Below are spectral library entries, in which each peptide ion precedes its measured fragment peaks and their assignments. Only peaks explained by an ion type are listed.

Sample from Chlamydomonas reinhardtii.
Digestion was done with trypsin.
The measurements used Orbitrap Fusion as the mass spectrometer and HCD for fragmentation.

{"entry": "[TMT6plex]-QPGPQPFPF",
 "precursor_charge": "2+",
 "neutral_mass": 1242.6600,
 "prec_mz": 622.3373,
 "ions": {"226.119": [9.6, "internal-PQ"], "230.171": [4.2, "cleaved tag"], "245.128": [3.8, "y2-H2O"], "263.139": [100.0, "y2"], "283.142": [1.3, "internal-GPQ"], "330.234": [4.9, "a1"], "358.229": [35.4, "b1"], "380.193": [16.2, "internal-PGPQ"], "410.203": [1.7, "y3"], "455.288": [1.8, "b2"], "470.241": [1.2, "internal-PQPF"], "477.246": [1.7, "internal-PGPQP"], "507.261": [2.2, "y4"], "512.304": [32.1, "b3"], "609.360": [2.2, "b4"], "624.315": [13.3, "internal-PGPQPF"], "709.422": [13.0, "a5"], "720.389": [1.0, "b5-NH3"], "737.416": [85.5, "b5"], "834.471": [3.2, "b6"], "886.449": [2.1, "y8"], "953.543": [21.6, "a7"], "964.509": [2.5, "b7-NH3"], "981.538": [31.9, "b7"]}}
Probability: 99%

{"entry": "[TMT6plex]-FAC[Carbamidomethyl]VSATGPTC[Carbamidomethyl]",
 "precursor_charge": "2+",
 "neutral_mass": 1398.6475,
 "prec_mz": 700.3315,
 "ions": {"133.043": [12.5, "Imm-C(cam)"], "179.049": [50.4, "y1"], "230.171": [100.0, "cleaved tag"], "256.129": [15.1, "internal-TGP"], "262.085": [15.3, "y2-H2O"], "280.096": [33.2, "y2"], "359.139": [15.2, "y3-H2O"], "377.150": [64.7, "y3"], "377.237": [16.4, "b1"], "416.160": [10.8, "y4-H2O"], "434.171": [33.9, "y4"], "448.278": [12.4, "b2"], "535.219": [8.6, "y5"], "580.309": [10.4, "a3"], "608.309": [53.6, "b3"], "679.376": [15.1, "a4"], "707.378": [61.9, "b4"], "776.396": [11.9, "b5-H2O"], "794.409": [70.2, "b5"], "847.436": [26.8, "b6-H2O"], "865.447": [70.6, "b6"], "938.500": [20.8, "a7"], "966.493": [67.1, "b7"], "1023.515": [57.9, "b8"]}}
Probability: 99%

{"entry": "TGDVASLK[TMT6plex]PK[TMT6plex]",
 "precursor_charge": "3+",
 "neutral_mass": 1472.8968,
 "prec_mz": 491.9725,
 "ions": {"159.076": [12.4, "b2"], "230.170": [68.1, "cleaved tag"], "274.103": [43.4, "b3"], "376.276": [53.2, "y1"], "415.798": [12.5, "y3(2+)"], "472.336": [12.6, "y4(2+)"], "473.331": [100.0, "y2"], "515.856": [35.6, "y5(2+)"], "551.375": [60.6, "y6(2+)"], "558.380": [9.6, "internal-SLK[TMT6plex]"], "600.912": [14.3, "y7(2+)"], "629.424": [16.6, "internal-ASLK[TMT6plex]"], "658.419": [19.4, "y8(2+)"], "686.934": [9.9, "y9(2+)"]}}
Probability: 99%

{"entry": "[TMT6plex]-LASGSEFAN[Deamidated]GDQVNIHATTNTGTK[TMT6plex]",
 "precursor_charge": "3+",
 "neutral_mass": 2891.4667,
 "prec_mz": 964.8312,
 "ions": {"110.071": [30.9, "Imm-H"], "120.081": [8.7, "Imm-F"], "181.109": [3.8, "internal-HA-CO"], "209.104": [14.1, "internal-HA"], "230.171": [28.0, "cleaved tag"], "244.093": [4.8, "internal-DQ"], "251.151": [3.9, "internal-IH"], "288.083": [8.9, "internal-N[Deamidated]GD"], "315.260": [6.3, "a1"], "343.254": [18.2, "b1"], "359.120": [5.3, "internal-AN[Deamidated]GD"], "365.195": [4.4, "internal-NIH"], "376.276": [17.3, "y1"], "414.292": [16.8, "b2"], "416.141": [12.7, "internal-N[Deamidated]GDQ"], "477.326": [8.0, "y2"], "501.325": [10.5, "b3"], "534.346": [27.0, "y3"], "558.350": [7.1, "b4"], "571.314": [10.1, "y9-H2O(2+)"], "580.319": [37.1, "y9(2+)"], "617.388": [3.5, "y4-H2O"], "635.394": [23.8, "y4"], "636.860": [6.9, "y10(2+)"], "645.378": [11.7, "b5"], "693.882": [9.7, "y11(2+)"], "732.418": [4.2, "y5-NH3"], "746.429": [4.6, "a6"], "749.437": [31.2, "y5"], "774.422": [50.5, "b6"], "798.444": [5.1, "y13-H2O(2+)"], "798.939": [9.9, "y13-NH3(2+)"], "807.447": [11.0, "y13(2+)"], "850.486": [41.5, "y6"], "884.461": [4.4, "y15-H2O(2+)"], "884.961": [5.3, "y15-NH3(2+)"], "893.478": [23.1, "y15(2+)"], "921.491": [50.5, "b7"], "927.457": [7.9, "b16-NH3(2+)"], "933.524": [8.5, "y7-H2O"], "935.964": [29.0, "b16(2+)"], "942.475": [5.6, "y16-NH3(2+)"], "951.532": [98.2, "y7"], "958.829": [21.2, "precursor-H2O(3+)"], "959.160": [46.2, "precursor-NH3(3+)"], "962.974": [4.7, "b17-NH3(2+)"], "971.482": [17.2, "b17(2+)"], "986.503": [4.4, "y17(2+)"], "992.527": [76.0, "b8"], "1004.559": [10.5, "y8-H2O"], "1005.546": [8.0, "y8-NH3"], "1013.492": [3.8, "b18-NH3(2+)"], "1022.570": [100.0, "y8"], "1107.554": [45.0, "b9"], "1141.624": [5.3, "y9-H2O"], "1142.607": [6.0, "y9-NH3"], "1159.630": [59.1, "y9"], "1164.579": [8.7, "b10"], "1272.716": [6.5, "y10"], "1275.619": [3.6, "y23(2+)"], "1279.605": [24.0, "b11"], "1386.763": [4.2, "y11"], "1407.663": [4.8, "b12"]}}
Probability: 99%

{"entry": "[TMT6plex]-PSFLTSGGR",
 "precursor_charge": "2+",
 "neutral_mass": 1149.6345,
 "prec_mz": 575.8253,
 "ions": {"112.086": [9.3, "Imm-R-NH3"], "120.081": [10.5, "Imm-F"], "158.093": [23.1, "y1-NH3"], "175.119": [25.5, "y1"], "215.114": [10.3, "y2-NH3"], "230.170": [100.0, "cleaved tag"], "272.135": [16.2, "y3-NH3"], "289.162": [7.3, "y3"], "358.187": [3.6, "y4-H2O"], "359.169": [12.9, "y4-NH3"], "376.192": [6.6, "y4"], "386.263": [5.2, "a2"], "414.255": [13.8, "b2"], "460.216": [5.6, "y5-NH3"], "477.242": [11.2, "y5"], "533.325": [8.7, "a3"], "543.308": [3.9, "b3-H2O"], "561.325": [42.1, "b3"], "566.820": [37.9, "precursor-H2O(2+)"], "590.325": [16.2, "y6"], "646.418": [7.7, "a4"], "674.408": [42.9, "b4"], "737.401": [16.4, "y7"], "757.446": [7.3, "b5-H2O"], "775.458": [34.3, "b5"], "824.432": [26.1, "y8"], "844.470": [5.2, "b6-H2O"], "862.491": [20.7, "b6"], "919.518": [20.8, "b7"], "958.510": [4.0, "b8-H2O"], "976.523": [33.9, "b8"]}}
Probability: 99%